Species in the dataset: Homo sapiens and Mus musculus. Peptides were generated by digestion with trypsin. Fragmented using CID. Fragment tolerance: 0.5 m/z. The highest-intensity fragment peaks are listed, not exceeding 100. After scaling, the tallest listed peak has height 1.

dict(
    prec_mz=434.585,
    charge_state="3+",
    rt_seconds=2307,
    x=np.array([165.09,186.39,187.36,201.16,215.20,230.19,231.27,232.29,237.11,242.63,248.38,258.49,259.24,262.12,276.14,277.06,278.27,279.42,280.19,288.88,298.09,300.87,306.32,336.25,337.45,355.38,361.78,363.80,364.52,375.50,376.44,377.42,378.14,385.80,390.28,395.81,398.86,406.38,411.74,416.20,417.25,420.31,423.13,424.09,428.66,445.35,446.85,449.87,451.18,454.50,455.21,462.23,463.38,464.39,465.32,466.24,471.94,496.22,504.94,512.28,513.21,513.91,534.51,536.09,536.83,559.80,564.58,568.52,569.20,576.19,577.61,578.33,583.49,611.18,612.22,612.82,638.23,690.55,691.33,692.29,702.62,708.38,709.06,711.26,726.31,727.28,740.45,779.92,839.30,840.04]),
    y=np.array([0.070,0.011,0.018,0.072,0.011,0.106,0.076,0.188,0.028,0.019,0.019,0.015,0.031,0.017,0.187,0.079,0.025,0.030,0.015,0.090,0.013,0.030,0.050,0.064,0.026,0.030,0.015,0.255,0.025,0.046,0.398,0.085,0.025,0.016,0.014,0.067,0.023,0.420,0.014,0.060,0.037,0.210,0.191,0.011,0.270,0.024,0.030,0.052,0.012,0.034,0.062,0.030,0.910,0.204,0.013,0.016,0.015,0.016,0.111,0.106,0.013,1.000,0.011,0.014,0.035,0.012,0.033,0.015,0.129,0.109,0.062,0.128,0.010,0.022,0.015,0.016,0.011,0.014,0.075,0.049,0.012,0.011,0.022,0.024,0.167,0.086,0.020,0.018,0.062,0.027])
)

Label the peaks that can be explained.
y7²⁺ (513.91); y2 (463.38); y1 (376.44); prec-H2O³⁺ (428.66); b6²⁺ (363.80); b7²⁺ (420.31); y2²⁺ (232.29); b2 (276.14); b6 (726.31); y8²⁺ (578.33); y7-H2O²⁺ (504.94); y3 (576.19); b4 (512.28); y3²⁺ (288.88); b6+i (727.28); y1+i (377.42); y4 (691.33); y5²⁺ (395.81); b7 (839.30); b5²⁺ (306.32); y2-H2O (445.35); b4+i (513.21)

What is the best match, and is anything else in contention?
1. FQVHVDISK[+229.1629] [high, 99%]

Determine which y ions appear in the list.
y1, y2, y3, y4, y5, y7 and y8.